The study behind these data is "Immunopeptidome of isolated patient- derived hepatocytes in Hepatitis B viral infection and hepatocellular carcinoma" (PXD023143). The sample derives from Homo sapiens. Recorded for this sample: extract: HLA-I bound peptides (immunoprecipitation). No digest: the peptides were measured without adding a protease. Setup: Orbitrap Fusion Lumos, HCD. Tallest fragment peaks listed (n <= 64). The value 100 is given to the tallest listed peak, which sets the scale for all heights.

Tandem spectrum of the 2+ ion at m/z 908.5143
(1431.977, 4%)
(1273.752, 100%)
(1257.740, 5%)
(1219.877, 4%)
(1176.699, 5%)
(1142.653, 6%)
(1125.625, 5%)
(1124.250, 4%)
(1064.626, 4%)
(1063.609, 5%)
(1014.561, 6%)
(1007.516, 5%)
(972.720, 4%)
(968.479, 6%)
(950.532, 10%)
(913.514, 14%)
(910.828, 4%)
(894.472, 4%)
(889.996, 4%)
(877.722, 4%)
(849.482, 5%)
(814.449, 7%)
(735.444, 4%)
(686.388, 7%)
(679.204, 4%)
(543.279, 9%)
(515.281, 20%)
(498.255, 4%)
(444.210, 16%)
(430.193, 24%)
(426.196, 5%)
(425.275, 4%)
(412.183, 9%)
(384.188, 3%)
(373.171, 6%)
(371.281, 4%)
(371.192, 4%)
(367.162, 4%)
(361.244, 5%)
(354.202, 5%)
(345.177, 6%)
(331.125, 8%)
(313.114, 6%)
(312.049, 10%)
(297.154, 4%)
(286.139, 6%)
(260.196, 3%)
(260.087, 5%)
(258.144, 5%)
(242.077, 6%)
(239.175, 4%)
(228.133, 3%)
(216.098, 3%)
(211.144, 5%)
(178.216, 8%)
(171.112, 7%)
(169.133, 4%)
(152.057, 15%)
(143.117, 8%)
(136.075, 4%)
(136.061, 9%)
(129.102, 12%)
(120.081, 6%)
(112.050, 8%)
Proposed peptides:
#1 AVDSGIPLLTNFQVTKL (confidence 0.99)
Error: -0.1 ppm
Bonds covered: 12 of 16
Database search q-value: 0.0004
Source protein: Carbamoyl-phosphate synthase [ammonia], mitochondrial (CPS1, P31327)
Position in protein: 1456-1472
Species: Homo sapiens
Observed mass: 1815.014 Da
Stretches of unproven order: A1-V2, F12-V14, K16-L17
Fragment matches: {"120.081": "imm F", "143.117": "a2", "171.112": "b2", "211.144": "internal IP", "216.098": "internal TN", "228.133": "internal QV", "242.077": "internal DSG-18", "258.144": "a3", "260.087": "internal DSG", "260.196": "y2", "286.139": "b3", "345.177": "a4", "361.244": "y3", "373.171": "b4", "412.183": "b5-18", "425.275": "internal PLLT", "430.193": "b5", "515.281": "a6", "543.279": "b6", "686.388": "internal PLLTNF", "735.444": "y6", "814.449": "y15-18(2+)", "849.482": "y7", "950.532": "y8", "1063.609": "y9", "1176.699": "y10", "1273.752": "y11"}